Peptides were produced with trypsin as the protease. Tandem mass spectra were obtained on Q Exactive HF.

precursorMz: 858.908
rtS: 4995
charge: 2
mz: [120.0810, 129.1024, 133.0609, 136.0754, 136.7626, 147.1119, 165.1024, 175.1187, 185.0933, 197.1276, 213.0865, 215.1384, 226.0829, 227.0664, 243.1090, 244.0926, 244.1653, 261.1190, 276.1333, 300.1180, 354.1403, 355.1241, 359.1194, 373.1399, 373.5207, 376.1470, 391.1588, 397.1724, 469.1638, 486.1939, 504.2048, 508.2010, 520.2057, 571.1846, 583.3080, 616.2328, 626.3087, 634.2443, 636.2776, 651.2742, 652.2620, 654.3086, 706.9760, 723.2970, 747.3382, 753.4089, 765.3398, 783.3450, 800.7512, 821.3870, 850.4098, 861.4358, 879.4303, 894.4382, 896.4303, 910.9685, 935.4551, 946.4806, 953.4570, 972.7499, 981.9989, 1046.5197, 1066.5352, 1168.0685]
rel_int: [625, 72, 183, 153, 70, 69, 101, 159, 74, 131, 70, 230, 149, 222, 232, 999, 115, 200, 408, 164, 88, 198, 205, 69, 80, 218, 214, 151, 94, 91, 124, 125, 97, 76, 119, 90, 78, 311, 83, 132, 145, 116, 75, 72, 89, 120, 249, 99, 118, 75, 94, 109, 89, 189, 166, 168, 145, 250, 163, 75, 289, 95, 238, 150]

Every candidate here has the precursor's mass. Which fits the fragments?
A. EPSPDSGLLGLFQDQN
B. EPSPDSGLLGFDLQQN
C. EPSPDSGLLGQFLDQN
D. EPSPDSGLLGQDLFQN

Option A.

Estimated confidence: 99%
Explained peaks:
ion	m/z
immonium F	120.0810
y1	133.0609
int PS	185.0933
int PD	213.0865
y2-H2O	243.1090
y2-NH3	244.0926
y2	261.1190
int FQ	276.1333
int SPD	300.1180
y3-NH3	359.1194
y3	376.1470
int FQD	391.1588
int PSPD	397.1724
y4-H2O	486.1939
y4	504.2048
b5-H2O	508.2010
int PDSGLL	583.3080
y5-NH3	634.2443
y5	651.2742
b7-H2O	652.2620
y6-NH3	747.3382
b8-H2O	765.3398
b8	783.3450
y7	821.3870
b9	896.4303
b10-H2O	935.4551
b10	953.4570
b11	1066.5352